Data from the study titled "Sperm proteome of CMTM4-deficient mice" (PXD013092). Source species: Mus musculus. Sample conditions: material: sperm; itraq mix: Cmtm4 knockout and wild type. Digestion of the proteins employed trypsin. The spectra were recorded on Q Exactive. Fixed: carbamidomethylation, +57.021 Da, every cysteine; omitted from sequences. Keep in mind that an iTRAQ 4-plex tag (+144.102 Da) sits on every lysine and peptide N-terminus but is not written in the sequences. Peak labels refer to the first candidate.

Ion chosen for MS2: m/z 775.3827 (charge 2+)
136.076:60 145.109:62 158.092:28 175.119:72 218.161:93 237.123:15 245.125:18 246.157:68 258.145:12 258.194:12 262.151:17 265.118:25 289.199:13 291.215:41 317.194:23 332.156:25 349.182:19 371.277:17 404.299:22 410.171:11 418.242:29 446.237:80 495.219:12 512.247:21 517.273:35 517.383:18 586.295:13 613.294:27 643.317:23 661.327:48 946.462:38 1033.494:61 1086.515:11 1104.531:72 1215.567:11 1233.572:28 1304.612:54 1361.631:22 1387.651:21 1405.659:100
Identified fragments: 175.119 (y1 +R), 262.151 (y2 +S), 349.182 (y3 +S), 512.247 (y4 +Y), 613.294 (y5 +T), 946.462 (y8 +GLY), 1033.494 (y9 +S), 1104.531 (y10 +A), 1233.572 (y11 +E), 1304.612 (y12 +A), 246.157 (b1 +T), 317.194 (b2 +A), 446.237 (b3 +E), 517.273 (b4 +A), 661.327 (b6 +SG), 158.092 (y1-17), 245.125 (y2-17), 332.156 (y3-17), 495.219 (y4-17), 1086.515 (y10-18), 1215.567 (y11-18), 586.295 (b5-18), 643.317 (b6-18), 218.161 (a1), 289.199 (a2), 418.242 (a3), 237.123 (internal YT-28), 258.145 (internal SGL), 265.118 (internal YT), 136.076 (imm. Y), 145.109 (cleaved tag)
Likeliest peptide: TAEASGLYTYSSR
Confidence in the match: confident
Monoisotopic mass: 1548.7542 Da; Precursor error: -2.2 ppm; Intensity explained: 81%; Bond coverage: 11 of 12; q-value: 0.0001; Residues whose order the peaks leave open: L7-Y8